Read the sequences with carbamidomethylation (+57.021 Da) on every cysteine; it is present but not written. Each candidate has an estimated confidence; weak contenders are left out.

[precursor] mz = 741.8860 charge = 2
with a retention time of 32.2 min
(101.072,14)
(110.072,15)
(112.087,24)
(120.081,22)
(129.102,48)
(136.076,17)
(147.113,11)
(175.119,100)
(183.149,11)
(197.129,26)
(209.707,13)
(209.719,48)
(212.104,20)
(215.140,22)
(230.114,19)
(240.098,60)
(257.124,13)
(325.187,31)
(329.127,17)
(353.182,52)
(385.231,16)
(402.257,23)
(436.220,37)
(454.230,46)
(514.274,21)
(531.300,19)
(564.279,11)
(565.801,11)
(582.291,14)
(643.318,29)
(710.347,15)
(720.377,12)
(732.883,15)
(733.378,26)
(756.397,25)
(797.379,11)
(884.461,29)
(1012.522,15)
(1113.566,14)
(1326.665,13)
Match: [-17.0265]-QQLTQQLEEARR
Probability: 99%
Modifications: cyclisation to pyroglutamate on the N-terminus
Theoretical neutral mass: 1481.7587 Da
Bonds covered: 8 of 11
Matched peaks: 175.119 (y1) | 240.098 (b2) | 353.182 (b3) | 454.230 (b4) | 436.220 (b4-H2O) | 325.187 (a3) | 643.318 (y5-NH3) | 884.461 (y7-NH3) | 197.129 (internal LT-H2O) | 733.378 (precursor-NH3²⁺) | 756.397 (y6-NH3) | 112.087 (immonium R-NH3) | 402.257 (y3) | 215.140 (internal LT) | 514.274 (y4-NH3) | 212.104 (a2) | 531.300 (y4) | 230.114 (internal TQ) | 385.231 (y3-NH3) | 1012.522 (y8-NH3) | 710.347 (b6) | 732.883 (precursor-H2O²⁺) | 1113.566 (y9-NH3) | 582.291 (b5) | 101.072 (immonium Q) | 257.124 (internal QQ) | 564.279 (b5-H2O) | 565.801 (y9²⁺)

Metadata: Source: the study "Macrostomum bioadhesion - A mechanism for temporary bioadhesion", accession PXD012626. Biological source: Macrostomum lignano. Experimental condition: strain: DV1. The enzyme used for digestion was trypsin. Measured on Q Exactive (HCD).